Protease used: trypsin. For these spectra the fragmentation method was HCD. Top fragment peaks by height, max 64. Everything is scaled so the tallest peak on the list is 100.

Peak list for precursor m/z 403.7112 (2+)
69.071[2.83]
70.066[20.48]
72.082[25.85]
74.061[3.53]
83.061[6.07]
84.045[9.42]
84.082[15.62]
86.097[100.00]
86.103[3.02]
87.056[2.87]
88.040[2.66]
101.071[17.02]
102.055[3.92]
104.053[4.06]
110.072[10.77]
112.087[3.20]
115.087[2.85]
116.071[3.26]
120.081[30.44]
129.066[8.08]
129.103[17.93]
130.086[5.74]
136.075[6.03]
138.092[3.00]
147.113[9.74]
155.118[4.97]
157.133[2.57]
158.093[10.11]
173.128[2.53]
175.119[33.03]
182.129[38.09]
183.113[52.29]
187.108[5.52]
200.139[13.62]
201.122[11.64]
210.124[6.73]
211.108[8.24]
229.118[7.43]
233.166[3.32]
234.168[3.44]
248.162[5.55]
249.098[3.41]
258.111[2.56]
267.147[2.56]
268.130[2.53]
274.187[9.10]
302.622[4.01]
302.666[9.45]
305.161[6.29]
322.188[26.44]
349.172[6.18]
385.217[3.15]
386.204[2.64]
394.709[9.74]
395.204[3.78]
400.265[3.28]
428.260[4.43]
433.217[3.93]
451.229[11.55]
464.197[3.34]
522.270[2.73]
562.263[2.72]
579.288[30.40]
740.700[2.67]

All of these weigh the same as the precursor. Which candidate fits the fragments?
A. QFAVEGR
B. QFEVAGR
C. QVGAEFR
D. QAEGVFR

Answer: C

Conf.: 0.99
Peaks accounted for:
72.082	imm V
84.045	imm E-H2O
101.071	a1
102.055	imm E
112.087	imm R-NH3
120.081	imm F
158.093	y1-NH3
175.119	y1
200.139	a2
210.124	b2-H2O
211.108	b2-NH3
258.111	int(GAE)
267.147	b3-H2O
268.130	b3-NH3
305.161	y2-NH3
322.188	y2
394.709	parent-H2O^2
433.217	y3-H2O
451.229	y3
522.270	y4
562.263	y5-NH3
579.288	y5